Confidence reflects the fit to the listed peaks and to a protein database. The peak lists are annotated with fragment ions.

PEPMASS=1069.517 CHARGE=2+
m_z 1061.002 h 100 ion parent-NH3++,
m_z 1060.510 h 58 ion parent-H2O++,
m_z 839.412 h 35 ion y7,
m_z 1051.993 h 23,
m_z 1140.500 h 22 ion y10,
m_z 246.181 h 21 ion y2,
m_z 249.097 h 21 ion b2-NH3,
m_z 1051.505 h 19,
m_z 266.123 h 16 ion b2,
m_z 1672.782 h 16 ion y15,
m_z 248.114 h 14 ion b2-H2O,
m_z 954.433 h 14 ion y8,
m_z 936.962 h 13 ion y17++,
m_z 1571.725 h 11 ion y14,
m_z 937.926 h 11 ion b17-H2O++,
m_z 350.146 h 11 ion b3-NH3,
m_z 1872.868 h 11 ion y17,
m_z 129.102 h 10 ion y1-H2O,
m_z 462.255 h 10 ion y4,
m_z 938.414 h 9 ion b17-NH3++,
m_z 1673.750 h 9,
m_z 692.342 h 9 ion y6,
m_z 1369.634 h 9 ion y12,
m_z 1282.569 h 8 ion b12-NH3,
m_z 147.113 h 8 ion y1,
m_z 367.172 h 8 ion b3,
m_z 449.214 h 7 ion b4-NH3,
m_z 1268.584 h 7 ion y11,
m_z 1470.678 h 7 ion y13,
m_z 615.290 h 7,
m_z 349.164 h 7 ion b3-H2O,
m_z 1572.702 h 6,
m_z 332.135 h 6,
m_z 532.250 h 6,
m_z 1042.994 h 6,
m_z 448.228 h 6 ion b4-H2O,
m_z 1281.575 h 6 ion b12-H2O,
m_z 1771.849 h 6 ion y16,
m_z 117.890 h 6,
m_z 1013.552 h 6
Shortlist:
#1 QHTVTTTTKGEN(deam)FTETDVK [almost certain, 99%]
PTMs: deamidation on N12; Monoisotopic mass: 2137.0175 Da; Share of listed intensity explained: 84%; Bonds covered: 14 of 18; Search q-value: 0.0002; Source protein: Major prion protein (PRNP, P04156); Protein positions: 186-204; Taxon: Homo sapiens; Measured neutral mass: 2137.019 Da

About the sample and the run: Organism: Homo sapiens. Sample details: material: brain; extract: sarkosyl-insoluble fraction; clinical group: Parkinson's disease; method: label-free LC-MS/MS, Q Exactive Plus. Digestion of the proteins employed trypsin. Fragmentation type: HCD.